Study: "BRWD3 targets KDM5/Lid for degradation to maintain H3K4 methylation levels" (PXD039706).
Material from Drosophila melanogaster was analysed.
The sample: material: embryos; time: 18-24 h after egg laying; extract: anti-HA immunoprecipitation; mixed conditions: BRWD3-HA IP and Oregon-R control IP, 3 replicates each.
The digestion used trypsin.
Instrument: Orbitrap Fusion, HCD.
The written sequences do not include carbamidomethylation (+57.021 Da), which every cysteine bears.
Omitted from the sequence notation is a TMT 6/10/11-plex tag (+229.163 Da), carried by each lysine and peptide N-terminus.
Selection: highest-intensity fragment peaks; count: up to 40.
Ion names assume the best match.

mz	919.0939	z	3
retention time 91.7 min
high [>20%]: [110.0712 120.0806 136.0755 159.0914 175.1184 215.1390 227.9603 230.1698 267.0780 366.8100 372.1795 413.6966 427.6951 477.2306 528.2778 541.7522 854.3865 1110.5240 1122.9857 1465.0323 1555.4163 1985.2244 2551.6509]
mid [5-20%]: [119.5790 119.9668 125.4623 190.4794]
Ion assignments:
m/z 175.1184: y1
m/z 1110.5240: y9
m/z 854.3865: b5
m/z 427.6951: b5²⁺
m/z 477.2306: b6²⁺
m/z 541.7522: b7²⁺
m/z 110.0712: immonium H
m/z 136.0755: immonium Y
m/z 230.1698: cleaved tag
Peptide call: EHDDQVEAELSYALDMYDLNR - 90%
Matched intensity: 42% | Protein match: Eukaryotic translation initiation factor 3 subunit F-1 (eIF3f1, Q9VN50) | Location: 57-77 | Precursor neutral mass: 2754.260 Da | Order not fixed by the main ion series: E1-Q5, A8-Y12, A13-N20